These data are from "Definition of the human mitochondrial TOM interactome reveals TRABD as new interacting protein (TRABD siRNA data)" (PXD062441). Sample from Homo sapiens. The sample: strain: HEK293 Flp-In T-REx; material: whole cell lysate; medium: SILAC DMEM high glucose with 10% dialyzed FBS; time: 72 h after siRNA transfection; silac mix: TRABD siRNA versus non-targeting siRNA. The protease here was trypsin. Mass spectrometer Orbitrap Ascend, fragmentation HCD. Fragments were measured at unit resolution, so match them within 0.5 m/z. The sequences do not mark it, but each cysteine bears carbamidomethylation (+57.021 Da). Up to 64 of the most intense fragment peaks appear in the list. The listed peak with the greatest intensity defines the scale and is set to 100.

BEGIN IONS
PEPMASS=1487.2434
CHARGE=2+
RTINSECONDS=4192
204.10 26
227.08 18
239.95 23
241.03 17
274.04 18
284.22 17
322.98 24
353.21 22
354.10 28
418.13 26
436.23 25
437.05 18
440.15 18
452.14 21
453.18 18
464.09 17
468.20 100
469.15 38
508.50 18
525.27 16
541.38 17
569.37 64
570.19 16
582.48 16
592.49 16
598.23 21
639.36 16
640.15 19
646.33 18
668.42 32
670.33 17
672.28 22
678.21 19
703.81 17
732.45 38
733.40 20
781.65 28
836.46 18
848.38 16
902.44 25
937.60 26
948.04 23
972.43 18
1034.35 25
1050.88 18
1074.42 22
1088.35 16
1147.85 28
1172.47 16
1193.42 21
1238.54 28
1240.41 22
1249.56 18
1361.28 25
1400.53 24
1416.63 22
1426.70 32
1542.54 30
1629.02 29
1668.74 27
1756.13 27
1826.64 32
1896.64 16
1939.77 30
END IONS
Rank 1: ILGQEGDASYLASEISTWDGVIVTPSEK(+8) [99%]
PTMs: a heavy SILAC label on K28
Calculated mass: 2972.4746 Da
Matched intensity: 40%
Bonds covered: 13 of 27
Source protein: Interleukin enhancer-binding factor 2 (ILF2, Q12905)
Residues: 329-356
Taxon: Homo sapiens
Peaks accounted for:
227.08 → b2
284.22 → y2 or b3
353.21 → y3-H2O
354.10 → y3-NH3
468.20 → y4
469.15 → y4 iso1
541.38 → b5
569.37 → y5
570.19 → y5 iso1
598.23 → b6
668.42 → y6
781.65 → y7
937.60 → y9
1034.35 → b10
1238.54 → y11
1416.63 → b14-H2O
1426.70 → y13
1668.74 → y15
1826.64 → y17
1939.77 → y18